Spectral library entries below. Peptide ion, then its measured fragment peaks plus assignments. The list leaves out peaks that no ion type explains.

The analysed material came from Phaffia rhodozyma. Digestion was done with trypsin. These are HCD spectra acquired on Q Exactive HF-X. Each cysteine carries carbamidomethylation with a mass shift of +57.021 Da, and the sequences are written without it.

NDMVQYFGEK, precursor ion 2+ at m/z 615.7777
120.081 = 52% immonium F;
129.102 = 44% y(1)-18;
130.086 = 14% y(1)-17;
136.076 = 24% immonium Y;
147.113 = 25% y(1);
202.082 = 31% a(2);
230.077 = 100% b(2);
258.145 = 15% y(2)-18;
333.175 = 31% y(3);
344.091 = 15% b(3)-17;
361.117 = 55% b(3);
480.244 = 32% y(4);
643.309 = 37% y(5);
753.357 = 15% y(6)-18;
754.341 = 41% y(6)-17;
771.366 = 59% y(6);
870.435 = 67% y(7);
1001.473 = 29% y(8)
P(correct): 0.99